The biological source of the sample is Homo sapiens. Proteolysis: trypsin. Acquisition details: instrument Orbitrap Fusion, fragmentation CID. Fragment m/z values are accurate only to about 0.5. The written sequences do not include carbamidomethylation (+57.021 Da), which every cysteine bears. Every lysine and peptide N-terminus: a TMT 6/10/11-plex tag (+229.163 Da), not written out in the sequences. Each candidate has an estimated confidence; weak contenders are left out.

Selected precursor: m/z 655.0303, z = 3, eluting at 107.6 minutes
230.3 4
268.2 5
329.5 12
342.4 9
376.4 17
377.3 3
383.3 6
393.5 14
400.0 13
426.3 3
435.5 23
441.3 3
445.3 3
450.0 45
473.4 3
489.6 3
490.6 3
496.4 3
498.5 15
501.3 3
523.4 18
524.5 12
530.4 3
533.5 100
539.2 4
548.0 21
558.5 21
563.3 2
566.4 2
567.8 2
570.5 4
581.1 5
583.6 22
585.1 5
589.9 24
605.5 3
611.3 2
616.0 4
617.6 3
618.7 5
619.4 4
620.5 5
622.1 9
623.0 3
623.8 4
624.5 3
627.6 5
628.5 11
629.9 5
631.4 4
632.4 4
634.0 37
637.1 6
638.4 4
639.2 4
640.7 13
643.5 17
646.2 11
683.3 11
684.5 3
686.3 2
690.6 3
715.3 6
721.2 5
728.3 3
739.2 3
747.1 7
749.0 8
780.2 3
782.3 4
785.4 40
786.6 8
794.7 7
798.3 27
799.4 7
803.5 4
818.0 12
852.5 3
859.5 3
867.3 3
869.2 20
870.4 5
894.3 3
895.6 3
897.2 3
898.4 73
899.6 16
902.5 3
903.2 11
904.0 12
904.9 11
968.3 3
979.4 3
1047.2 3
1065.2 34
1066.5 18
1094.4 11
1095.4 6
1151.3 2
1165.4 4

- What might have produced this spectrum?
  SQLVQLPVADCM(ox)K, probability 99%

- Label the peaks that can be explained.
  y7^2+ = 533.5; b6 = 898.4; b6^2+ = 450.0; b5 = 785.4; y7 = 1065.2; y4 = 798.3; y8^2+ = 589.9; y5^2+ = 435.5; b9^2+ = 583.6; b8^2+ = 548.0; y5 = 869.2; y2 = 523.4; y1 = 376.4; b6 M+1 = 899.6; b7^2+ = 498.5; b10^2+ = 640.7; y4^2+ = 400.0; y3 = 683.3; y3^2+ = 342.4; b5 M+1 = 786.6; y4 M+1 = 799.4; y6 = 968.3; y1 M+1 = 377.3; y3 M+1 = 684.5